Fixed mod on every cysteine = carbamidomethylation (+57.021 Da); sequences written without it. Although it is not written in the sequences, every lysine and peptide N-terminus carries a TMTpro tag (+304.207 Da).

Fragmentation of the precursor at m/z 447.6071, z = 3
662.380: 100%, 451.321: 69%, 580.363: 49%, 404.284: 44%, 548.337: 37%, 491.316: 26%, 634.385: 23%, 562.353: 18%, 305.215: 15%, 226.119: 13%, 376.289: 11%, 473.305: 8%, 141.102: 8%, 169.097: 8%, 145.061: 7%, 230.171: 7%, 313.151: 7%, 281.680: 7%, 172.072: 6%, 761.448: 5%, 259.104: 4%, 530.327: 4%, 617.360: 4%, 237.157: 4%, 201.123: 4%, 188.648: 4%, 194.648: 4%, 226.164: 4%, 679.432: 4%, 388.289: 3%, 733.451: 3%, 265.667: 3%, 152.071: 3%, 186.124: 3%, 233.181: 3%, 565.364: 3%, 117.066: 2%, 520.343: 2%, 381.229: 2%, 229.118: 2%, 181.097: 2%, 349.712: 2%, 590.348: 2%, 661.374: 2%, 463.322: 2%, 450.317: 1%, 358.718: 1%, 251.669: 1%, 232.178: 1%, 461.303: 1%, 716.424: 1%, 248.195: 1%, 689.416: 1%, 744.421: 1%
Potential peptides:
* VSGNVEK - 99%
Modified residues: only the fixed ones; Theoretical neutral mass: 1339.7957 Da; Mass error: +2.8 ppm; Matched intensity: 83%; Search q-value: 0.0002; Precursor neutral mass: 1339.799 Da; Residues the ladder does not order: none
Fragment ions: 451.321 y1; 226.164 y1²⁺; 580.363 y2; 679.432 y3; 404.284 b1; 491.316 b2; 548.337 b3; 662.380 b4; 761.448 b5; 562.353 y2-H2O; 281.680 y2-H2O²⁺; 473.305 b2-H2O; 530.327 b3-H2O; 744.421 b5-NH3; 376.289 a1; 463.322 a2; 520.343 a3; 634.385 a4; 733.451 a5; 117.066 internal SG-CO; 145.061 internal SG; 172.072 internal GN; 201.123 internal VE-CO; 229.118 internal VE; 259.104 internal SGN; 305.215 whole tag

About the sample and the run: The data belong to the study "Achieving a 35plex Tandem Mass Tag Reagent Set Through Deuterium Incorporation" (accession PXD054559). The biological source of the sample is Homo sapiens. Sample details: material: cells. Protease: trypsin. Which fragmentation method? HCD.